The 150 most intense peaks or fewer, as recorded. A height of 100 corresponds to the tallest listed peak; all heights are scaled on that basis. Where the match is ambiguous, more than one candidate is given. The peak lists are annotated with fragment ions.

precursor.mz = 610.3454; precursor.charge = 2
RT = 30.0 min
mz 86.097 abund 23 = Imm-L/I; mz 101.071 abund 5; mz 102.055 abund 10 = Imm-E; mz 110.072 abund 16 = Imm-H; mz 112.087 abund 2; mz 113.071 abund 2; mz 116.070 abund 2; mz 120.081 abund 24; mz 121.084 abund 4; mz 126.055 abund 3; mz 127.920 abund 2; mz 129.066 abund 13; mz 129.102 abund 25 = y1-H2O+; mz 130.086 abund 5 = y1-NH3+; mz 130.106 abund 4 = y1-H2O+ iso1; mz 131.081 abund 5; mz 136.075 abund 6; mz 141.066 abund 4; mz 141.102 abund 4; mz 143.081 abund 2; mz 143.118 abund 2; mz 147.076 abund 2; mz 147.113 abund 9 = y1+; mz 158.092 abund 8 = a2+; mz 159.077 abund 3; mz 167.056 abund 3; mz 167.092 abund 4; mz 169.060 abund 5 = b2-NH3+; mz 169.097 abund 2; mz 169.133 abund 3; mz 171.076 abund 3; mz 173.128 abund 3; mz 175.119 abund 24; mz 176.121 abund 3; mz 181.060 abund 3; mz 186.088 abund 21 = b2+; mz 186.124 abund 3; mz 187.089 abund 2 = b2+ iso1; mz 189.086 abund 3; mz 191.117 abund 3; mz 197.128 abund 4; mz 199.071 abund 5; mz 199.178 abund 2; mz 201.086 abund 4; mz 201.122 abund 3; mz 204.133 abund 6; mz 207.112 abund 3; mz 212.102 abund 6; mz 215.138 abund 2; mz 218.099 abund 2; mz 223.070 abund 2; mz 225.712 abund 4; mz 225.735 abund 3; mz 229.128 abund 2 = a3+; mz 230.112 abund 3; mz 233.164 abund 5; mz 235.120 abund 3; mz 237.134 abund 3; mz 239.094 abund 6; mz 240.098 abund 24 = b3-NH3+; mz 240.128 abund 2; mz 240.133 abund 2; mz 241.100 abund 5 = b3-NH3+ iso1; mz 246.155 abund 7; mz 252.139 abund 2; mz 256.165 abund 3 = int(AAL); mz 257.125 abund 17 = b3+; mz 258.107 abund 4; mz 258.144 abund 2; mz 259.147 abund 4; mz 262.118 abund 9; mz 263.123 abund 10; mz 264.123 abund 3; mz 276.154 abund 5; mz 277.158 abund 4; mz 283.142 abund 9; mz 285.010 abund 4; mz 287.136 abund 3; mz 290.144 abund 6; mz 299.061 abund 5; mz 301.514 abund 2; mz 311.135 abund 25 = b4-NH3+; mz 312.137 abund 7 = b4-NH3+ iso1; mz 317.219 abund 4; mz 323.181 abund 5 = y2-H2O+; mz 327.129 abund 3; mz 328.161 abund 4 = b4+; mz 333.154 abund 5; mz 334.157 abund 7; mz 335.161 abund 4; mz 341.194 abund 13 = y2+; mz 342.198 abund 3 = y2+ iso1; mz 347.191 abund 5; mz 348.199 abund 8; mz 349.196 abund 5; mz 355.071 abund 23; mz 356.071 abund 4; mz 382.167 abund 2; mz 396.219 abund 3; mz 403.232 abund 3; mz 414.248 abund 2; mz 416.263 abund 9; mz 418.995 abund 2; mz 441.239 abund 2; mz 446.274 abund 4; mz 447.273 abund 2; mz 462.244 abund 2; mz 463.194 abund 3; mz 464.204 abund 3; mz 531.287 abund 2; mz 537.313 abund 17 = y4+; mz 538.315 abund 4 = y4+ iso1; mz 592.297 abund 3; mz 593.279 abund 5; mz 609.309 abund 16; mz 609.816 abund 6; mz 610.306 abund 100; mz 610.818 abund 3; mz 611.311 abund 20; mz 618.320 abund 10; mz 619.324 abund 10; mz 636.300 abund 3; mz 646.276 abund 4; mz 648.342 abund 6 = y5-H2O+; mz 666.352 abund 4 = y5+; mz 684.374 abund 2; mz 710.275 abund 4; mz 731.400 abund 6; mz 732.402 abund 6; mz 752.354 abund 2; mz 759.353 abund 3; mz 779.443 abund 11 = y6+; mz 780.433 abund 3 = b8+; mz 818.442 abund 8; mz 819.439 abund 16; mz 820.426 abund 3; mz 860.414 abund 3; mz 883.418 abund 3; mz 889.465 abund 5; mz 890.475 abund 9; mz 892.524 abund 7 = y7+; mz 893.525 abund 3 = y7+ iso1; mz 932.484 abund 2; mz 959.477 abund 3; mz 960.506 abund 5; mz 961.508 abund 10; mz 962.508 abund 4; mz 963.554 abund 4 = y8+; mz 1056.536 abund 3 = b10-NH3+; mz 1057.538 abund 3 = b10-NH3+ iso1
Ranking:
1. ANAALLEPVH[Carbamidomethyl]K | 75%
Measured neutral mass: 1218.676 Da

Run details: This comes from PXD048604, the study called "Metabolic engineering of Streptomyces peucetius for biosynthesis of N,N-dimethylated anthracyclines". Source organism: Streptomyces peucetius subsp. caesius. The peptides come from proteins digested with trypsin. MS/MS on Q Exactive HF, fragmentation by HCD.